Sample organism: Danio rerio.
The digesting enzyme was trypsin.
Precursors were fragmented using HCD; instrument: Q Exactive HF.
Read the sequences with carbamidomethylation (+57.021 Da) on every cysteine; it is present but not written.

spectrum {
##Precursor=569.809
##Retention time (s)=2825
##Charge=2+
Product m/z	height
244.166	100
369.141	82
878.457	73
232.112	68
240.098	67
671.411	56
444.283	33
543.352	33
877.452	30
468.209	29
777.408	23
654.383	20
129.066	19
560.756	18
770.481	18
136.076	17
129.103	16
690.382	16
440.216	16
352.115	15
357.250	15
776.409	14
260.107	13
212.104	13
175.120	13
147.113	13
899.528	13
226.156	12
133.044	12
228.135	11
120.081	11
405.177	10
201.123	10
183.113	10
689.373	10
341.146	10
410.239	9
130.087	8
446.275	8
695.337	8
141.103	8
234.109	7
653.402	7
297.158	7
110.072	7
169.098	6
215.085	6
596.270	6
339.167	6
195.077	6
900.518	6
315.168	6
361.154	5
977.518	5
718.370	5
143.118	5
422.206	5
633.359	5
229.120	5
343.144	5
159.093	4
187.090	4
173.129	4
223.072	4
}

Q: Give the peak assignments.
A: y1 147.113, y2 244.166, y3 357.250, y4 444.283, y5 543.352, y6 671.411, y7 770.481, y8 899.528, b2 240.098, b3 369.141, b4 468.209, b5 596.270, b6 695.337, y1-H2O 129.103, y1-NH3 130.087, y2-H2O 226.156, y6-H2O 653.402, y6-NH3 654.383, b2-NH3 223.072, b3-NH3 352.115, a2 212.104, a3 341.146, a4 440.216, int. SL-CO 173.129, int. SL-H2O 183.113, int. SL 201.123, int. VQ 228.135, int. EV 229.120, int. QVS-H2O 297.158, int. QVS 315.168

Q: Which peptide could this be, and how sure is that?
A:
  [Gln->pyro-Glu]-QQEVQVSLPK (almost certain, 99%)
Probable second peptide in the scan: CVTSGWGLTR, charge 2, m/z 568.78; its peaks: y1 175.120, b2 260.107, b3 361.154, y4 446.275, y6 689.373, y7 776.409, y8 877.452